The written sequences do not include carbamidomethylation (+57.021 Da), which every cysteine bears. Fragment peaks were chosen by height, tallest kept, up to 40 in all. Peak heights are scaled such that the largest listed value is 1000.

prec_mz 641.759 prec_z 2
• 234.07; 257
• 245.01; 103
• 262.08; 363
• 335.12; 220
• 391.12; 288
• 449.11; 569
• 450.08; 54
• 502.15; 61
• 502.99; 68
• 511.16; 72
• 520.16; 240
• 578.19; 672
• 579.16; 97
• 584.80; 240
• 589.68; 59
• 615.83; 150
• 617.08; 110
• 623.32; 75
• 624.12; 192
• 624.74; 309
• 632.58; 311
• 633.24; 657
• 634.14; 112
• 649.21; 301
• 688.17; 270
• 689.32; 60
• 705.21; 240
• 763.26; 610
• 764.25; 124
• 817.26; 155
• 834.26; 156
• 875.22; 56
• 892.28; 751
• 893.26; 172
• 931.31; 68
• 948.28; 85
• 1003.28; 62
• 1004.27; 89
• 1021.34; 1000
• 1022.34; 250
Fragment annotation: 335.12 is y2 +CR, 449.11 is y3 +N, 578.19 is y4 +E, 649.21 is y5 +A, 763.26 is y6 +N, 892.28 is y7 +E, 1021.34 is y8 +E, 511.16 is y8^2, 584.80 is y9^2 +F, 262.08 is b2 +NF, 391.12 is b3 +E, 520.16 is b4 +E, 705.21 is b6 +NA, 834.26 is b7 +E, 948.28 is b8 +N, 875.22 is y7-17, 1003.28 is y8-18, 1004.27 is y8-17, 245.01 is b2-17, 502.15 is b4-18, 502.99 is b4-17, 617.08 is b5-17, 688.17 is b6-17, 817.26 is b7-17, 931.31 is b8-17, 234.07 is a2, 632.58 is p-18^2, 450.08 is y3 isotope, 579.16 is y4 isotope, 689.32 is b6-17 isotope, 764.25 is y6 isotope, 893.26 is y7 isotope, 1022.34 is y8 isotope
Top candidate: NFEENAENCR
Conf.: 0.99
Mods: only the fixed ones | Intensity explained: 84% | Backbone bonds with an ion: 8 of 9 | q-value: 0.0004 | Neutral mass: 1281.503 Da | Order not fixed by the main ion series: C9-R10

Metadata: Instrument = Orbitrap Fusion ETD; fragmentation = CID. Low-resolution MS/MS; allow 0.5 m/z on fragment masses. Source: synthetic peptides.